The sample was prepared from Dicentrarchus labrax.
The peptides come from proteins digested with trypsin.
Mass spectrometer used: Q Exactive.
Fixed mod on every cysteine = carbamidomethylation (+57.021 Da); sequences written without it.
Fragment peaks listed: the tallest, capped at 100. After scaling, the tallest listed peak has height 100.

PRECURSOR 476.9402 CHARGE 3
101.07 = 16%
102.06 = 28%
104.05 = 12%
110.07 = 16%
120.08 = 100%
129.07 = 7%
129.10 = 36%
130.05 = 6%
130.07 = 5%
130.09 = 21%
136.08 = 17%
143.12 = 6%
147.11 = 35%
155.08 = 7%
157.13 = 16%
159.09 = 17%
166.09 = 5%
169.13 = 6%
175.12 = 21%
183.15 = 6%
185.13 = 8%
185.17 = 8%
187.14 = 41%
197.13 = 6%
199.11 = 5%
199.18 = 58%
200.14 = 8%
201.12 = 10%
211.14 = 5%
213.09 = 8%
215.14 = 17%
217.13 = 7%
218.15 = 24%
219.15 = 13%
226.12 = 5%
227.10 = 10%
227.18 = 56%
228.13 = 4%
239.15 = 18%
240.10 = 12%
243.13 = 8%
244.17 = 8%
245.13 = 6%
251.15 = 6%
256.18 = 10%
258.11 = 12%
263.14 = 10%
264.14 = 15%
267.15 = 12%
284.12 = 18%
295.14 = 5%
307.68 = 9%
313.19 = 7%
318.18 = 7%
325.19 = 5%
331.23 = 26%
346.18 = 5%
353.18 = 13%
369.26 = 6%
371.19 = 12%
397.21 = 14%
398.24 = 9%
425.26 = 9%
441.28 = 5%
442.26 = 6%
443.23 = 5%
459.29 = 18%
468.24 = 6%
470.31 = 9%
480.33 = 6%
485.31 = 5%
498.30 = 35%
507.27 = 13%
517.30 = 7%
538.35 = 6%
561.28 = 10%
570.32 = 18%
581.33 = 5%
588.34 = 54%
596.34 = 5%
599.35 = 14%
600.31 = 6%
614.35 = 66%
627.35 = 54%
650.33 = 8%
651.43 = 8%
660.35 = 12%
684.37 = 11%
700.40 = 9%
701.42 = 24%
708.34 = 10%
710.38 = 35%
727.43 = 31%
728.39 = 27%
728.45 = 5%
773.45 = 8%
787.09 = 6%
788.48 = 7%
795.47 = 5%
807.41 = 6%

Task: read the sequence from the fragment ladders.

Precursor m/z = 476.9402, charge = 3+, neutral mass = 1427.799 Da.

y ions read from the C-terminal end; the starting point is water plus a proton (19.018):
y1 147.11: +128.09 = K
y2 218.15: +71.04 = A
y3 331.23: +113.08 = L/I
y4 459.29: +128.06 = Q
y5 588.34: +129.05 = E
y6 701.42: +113.08 = L/I
From the last y ion to the whole peptide (MH+): 727.39 = a gap, left open

b ions, from the N-terminus, starting at a proton (1.007):
b2 256.18: +255.17 = tentatively R + V, order unknown
b3 369.26: +113.08 = L/I
b4 498.30: +129.04 = E
b5 627.35: +129.05 = E
b6 728.39: +101.04 = T

So far the sequence reads <255.17>LEETLEQLAK, with masses in place of the unread parts. L = Leu or Ile.

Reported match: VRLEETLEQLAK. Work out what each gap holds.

255.17 = VR (calculated 255.170)
Whole peptide: calculated 1427.798 Da, measured 1427.799.

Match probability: 99%
Fragment annotation:
  101.07 immonium Q
  102.06 immonium E
  120.08 b2-NH3++
  129.10 y1-H2O
  130.09 y1-NH3
  147.11 y1
  200.14 y2-H2O
  201.12 y2-NH3
  218.15 y2
  239.15 b2-NH3
  256.18 b2
  313.19 int QLA
  331.23 y3
  353.18 int LEQ-H2O
  369.26 b3
  371.19 int LEQ
  441.28 y4-H2O
  442.26 y4-NH3
  459.29 y4
  470.31 a4
  498.30 b4
  570.32 y5-H2O
  588.34 y5
  599.35 a5
  627.35 b5
  700.40 a6
  701.42 y6
  710.38 b6-H2O
  728.39 b6